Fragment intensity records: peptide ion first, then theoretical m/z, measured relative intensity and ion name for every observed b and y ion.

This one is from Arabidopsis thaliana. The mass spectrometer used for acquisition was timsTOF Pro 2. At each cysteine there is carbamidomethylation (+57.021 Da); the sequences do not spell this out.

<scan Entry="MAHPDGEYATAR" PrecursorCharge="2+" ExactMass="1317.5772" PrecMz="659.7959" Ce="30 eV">
<peaks>
  <Peak mz="340.144" intensity="57.4" ann="b3"/>
  <Peak mz="418.241" intensity="79.3" ann="y4"/>
  <Peak mz="581.304" intensity="56.8" ann="y5"/>
  <Peak mz="710.347" intensity="62.6" ann="y6"/>
  <Peak mz="767.368" intensity="100.0" ann="y7"/>
  <Peak mz="882.395" intensity="74.2" ann="y8"/>
  <Peak mz="979.448" intensity="47.1" ann="y9"/>
  <Peak mz="1144.473" intensity="53.6" ann="b11"/>
</peaks>
</scan>

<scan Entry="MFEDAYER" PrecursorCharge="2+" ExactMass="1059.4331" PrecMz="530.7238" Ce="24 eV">
<peaks>
  <Peak mz="279.116" intensity="25.5" ann="b2"/>
  <Peak mz="304.162" intensity="19.6" ann="y2"/>
  <Peak mz="408.159" intensity="17.2" ann="b3"/>
  <Peak mz="467.225" intensity="36.6" ann="y3"/>
  <Peak mz="523.186" intensity="21.6" ann="b4"/>
  <Peak mz="538.262" intensity="35.5" ann="y4"/>
  <Peak mz="653.289" intensity="24.7" ann="y5"/>
  <Peak mz="782.332" intensity="100.0" ann="y6"/>
  <Peak mz="886.329" intensity="20.3" ann="b7"/>
  <Peak mz="929.400" intensity="38.1" ann="y7"/>
</peaks>
</scan>

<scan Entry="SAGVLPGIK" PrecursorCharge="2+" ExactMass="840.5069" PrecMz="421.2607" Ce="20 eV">
<peaks>
  <Peak mz="315.166" intensity="29.2" ann="b4"/>
  <Peak mz="414.271" intensity="88.6" ann="y4"/>
  <Peak mz="527.355" intensity="66.8" ann="y5"/>
  <Peak mz="626.424" intensity="19.4" ann="y6"/>
  <Peak mz="683.445" intensity="100.0" ann="y7"/>
  <Peak mz="754.482" intensity="32.6" ann="y8"/>
</peaks>
</scan>

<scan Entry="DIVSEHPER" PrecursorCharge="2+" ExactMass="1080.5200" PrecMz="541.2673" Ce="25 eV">
<peaks>
  <Peak mz="401.214" intensity="100.0" ann="y3"/>
  <Peak mz="538.273" intensity="83.0" ann="y4"/>
  <Peak mz="667.316" intensity="46.5" ann="y5"/>
  <Peak mz="681.320" intensity="63.6" ann="b6"/>
  <Peak mz="754.348" intensity="42.6" ann="y6"/>
  <Peak mz="853.416" intensity="22.5" ann="y7"/>
</peaks>
</scan>

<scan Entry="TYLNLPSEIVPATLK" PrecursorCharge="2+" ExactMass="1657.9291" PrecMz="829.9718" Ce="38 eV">
<peaks>
  <Peak mz="265.118" intensity="92.6" ann="b2"/>
  <Peak mz="378.202" intensity="74.6" ann="b3"/>
  <Peak mz="492.245" intensity="20.5" ann="b4"/>
  <Peak mz="529.334" intensity="71.3" ann="y5"/>
  <Peak mz="605.329" intensity="100.0" ann="b5"/>
  <Peak mz="628.403" intensity="39.4" ann="y6"/>
  <Peak mz="741.487" intensity="57.4" ann="y7"/>
  <Peak mz="957.562" intensity="14.8" ann="y9"/>
  <Peak mz="1054.614" intensity="80.3" ann="y10"/>
  <Peak mz="1394.825" intensity="17.2" ann="y13"/>
</peaks>
</scan>

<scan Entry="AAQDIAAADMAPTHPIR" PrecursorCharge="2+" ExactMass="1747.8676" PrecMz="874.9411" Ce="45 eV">
<peaks>
  <Peak mz="271.140" intensity="72.6" ann="b3"/>
  <Peak mz="386.167" intensity="51.6" ann="b4"/>
  <Peak mz="522.315" intensity="19.0" ann="y4"/>
  <Peak mz="570.288" intensity="37.3" ann="b6"/>
  <Peak mz="623.362" intensity="55.6" ann="y5"/>
  <Peak mz="641.325" intensity="43.1" ann="b7"/>
  <Peak mz="712.362" intensity="56.2" ann="b8"/>
  <Peak mz="720.415" intensity="32.0" ann="y6"/>
  <Peak mz="791.452" intensity="43.1" ann="y7"/>
  <Peak mz="827.389" intensity="100.0" ann="b9"/>
  <Peak mz="922.493" intensity="56.9" ann="y8"/>
  <Peak mz="1037.520" intensity="47.7" ann="y9"/>
  <Peak mz="1108.557" intensity="40.5" ann="y10"/>
  <Peak mz="1179.594" intensity="61.4" ann="y11"/>
  <Peak mz="1250.631" intensity="13.1" ann="y12"/>
  <Peak mz="1364.626" intensity="96.1" ann="b14"/>
  <Peak mz="1478.742" intensity="15.7" ann="y14"/>
</peaks>
</scan>

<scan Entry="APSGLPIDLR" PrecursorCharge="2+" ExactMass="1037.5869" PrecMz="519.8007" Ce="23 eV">
<peaks>
  <Peak mz="288.203" intensity="32.4" ann="y2"/>
  <Peak mz="516.314" intensity="55.9" ann="y4"/>
  <Peak mz="613.367" intensity="100.0" ann="y5"/>
  <Peak mz="751.398" intensity="33.5" ann="b8"/>
  <Peak mz="783.472" intensity="19.0" ann="y7"/>
  <Peak mz="870.504" intensity="39.1" ann="y8"/>
  <Peak mz="967.557" intensity="45.8" ann="y9"/>
</peaks>
</scan>

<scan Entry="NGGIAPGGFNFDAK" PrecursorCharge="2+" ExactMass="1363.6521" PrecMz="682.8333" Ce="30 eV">
<peaks>
  <Peak mz="333.177" intensity="41.5" ann="y3"/>
  <Peak mz="594.288" intensity="41.5" ann="y5"/>
  <Peak mz="798.378" intensity="38.3" ann="y7"/>
  <Peak mz="855.400" intensity="39.9" ann="y8"/>
  <Peak mz="952.452" intensity="100.0" ann="y9"/>
  <Peak mz="1023.489" intensity="51.9" ann="y10"/>
</peaks>
</scan>

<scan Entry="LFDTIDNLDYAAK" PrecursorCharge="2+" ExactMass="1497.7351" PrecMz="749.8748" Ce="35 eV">
<peaks>
  <Peak mz="289.187" intensity="28.0" ann="y3"/>
  <Peak mz="376.187" intensity="19.6" ann="b3"/>
  <Peak mz="452.250" intensity="84.6" ann="y4"/>
  <Peak mz="477.234" intensity="100.0" ann="b4"/>
  <Peak mz="567.277" intensity="49.0" ann="y5"/>
  <Peak mz="680.361" intensity="65.0" ann="y6"/>
  <Peak mz="794.404" intensity="53.1" ann="y7"/>
  <Peak mz="819.388" intensity="43.4" ann="b7"/>
  <Peak mz="909.431" intensity="67.8" ann="y8"/>
  <Peak mz="1022.515" intensity="76.2" ann="y9"/>
  <Peak mz="1123.563" intensity="69.2" ann="y10"/>
  <Peak mz="1238.590" intensity="58.7" ann="y11"/>
</peaks>
</scan>

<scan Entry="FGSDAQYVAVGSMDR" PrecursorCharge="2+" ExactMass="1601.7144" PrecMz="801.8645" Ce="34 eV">
<peaks>
  <Peak mz="421.186" intensity="44.6" ann="y3"/>
  <Peak mz="508.218" intensity="41.4" ann="y4"/>
  <Peak mz="565.240" intensity="100.0" ann="y5"/>
  <Peak mz="606.252" intensity="46.8" ann="b6"/>
  <Peak mz="664.308" intensity="54.3" ann="y6"/>
  <Peak mz="735.345" intensity="69.3" ann="y7"/>
  <Peak mz="769.315" intensity="33.3" ann="b7"/>
  <Peak mz="834.414" intensity="53.2" ann="y8"/>
  <Peak mz="868.384" intensity="16.1" ann="b8"/>
  <Peak mz="939.421" intensity="46.8" ann="b9"/>
  <Peak mz="997.477" intensity="36.0" ann="y9"/>
  <Peak mz="1038.489" intensity="36.0" ann="b10"/>
  <Peak mz="1095.510" intensity="51.1" ann="b11"/>
  <Peak mz="1125.536" intensity="26.9" ann="y10"/>
  <Peak mz="1196.573" intensity="50.0" ann="y11"/>
</peaks>
</scan>